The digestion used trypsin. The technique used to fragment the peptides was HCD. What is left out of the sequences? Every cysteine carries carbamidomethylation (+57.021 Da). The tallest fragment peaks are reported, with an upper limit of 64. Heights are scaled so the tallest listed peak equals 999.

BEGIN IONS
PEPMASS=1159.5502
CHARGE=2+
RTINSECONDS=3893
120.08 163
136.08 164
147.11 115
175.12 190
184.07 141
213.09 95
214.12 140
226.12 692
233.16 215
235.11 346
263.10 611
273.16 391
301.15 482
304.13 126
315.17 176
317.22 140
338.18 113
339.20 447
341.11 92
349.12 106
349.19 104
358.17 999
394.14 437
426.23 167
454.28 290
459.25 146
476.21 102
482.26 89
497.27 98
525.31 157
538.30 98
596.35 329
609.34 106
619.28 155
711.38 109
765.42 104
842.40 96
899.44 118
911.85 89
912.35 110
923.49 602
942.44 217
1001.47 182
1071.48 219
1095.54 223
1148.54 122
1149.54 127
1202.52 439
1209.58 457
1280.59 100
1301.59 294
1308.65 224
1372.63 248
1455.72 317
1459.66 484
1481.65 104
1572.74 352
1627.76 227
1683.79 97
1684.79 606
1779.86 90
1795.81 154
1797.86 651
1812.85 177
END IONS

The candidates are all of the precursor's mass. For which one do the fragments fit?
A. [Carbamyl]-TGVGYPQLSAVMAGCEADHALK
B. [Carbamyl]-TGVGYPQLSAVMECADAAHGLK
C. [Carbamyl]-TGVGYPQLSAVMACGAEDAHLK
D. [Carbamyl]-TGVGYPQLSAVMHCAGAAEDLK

Which one? B, [Carbamyl]-TGVGYPQLSAVMECADAAHGLK. Series b and y, matched ions: 11 for A, 17 for B, 11 for C and 11 for D.

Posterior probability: 99%
Matched peaks: 358.17 = b4, 226.12 = int. PQ, 1797.86 = y17, 1459.66 = y14, 301.15 = b3, 339.20 = int. PQL, 1202.52 = y11, 273.16 = a3, 1572.74 = y15, 596.35 = y6, 1301.59 = y12, 454.28 = y4, 1372.63 = y13, 1071.48 = y10, 942.44 = y9, 426.23 = int. PQLS, 136.08 = imm(Y), 525.31 = y5, 184.07 = b2-H2O, 214.12 = int. GVG, 317.22 = y3, 899.44 = y17^2+, 147.11 = y1, 711.38 = y7, 497.27 = int. PQLSA, 1683.79 = y16-NH3, 842.40 = b8-NH3
Apparently also in the isolation window: DFMIQGGDFVNGDGTGVASIYR (2+, m/z 1160.04): 175.12 = y1, 263.10 = b2, 338.18 = y2, 394.14 = b3, 538.30 = y4, 609.34 = y5, 765.42 = y7, 923.49 = y9, 1095.54 = y11, 1209.58 = y12, 1308.65 = y13, 1455.72 = y14, 1627.76 = y16, 1684.79 = y17, 1812.85 = y18